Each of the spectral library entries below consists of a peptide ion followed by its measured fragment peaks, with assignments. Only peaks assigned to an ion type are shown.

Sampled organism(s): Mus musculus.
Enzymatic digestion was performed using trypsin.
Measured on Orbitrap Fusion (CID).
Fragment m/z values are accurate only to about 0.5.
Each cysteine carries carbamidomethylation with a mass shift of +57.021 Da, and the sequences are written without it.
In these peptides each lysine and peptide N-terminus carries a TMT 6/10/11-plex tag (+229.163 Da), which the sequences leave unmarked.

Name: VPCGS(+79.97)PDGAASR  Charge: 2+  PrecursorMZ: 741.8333
1) 329.4 = 50 b1
2) 461.4 = 78 y5
3) 673.5 = 132 y7
4) 692.9 = 999 prec-H3PO4++
5) 712.5 = 133 b5-H3PO4
6) 924.6 = 13 b7-H3PO4
7) 1022.4 = 58 b7
8) 1154.5 = 49 y11
Est. probability: 99%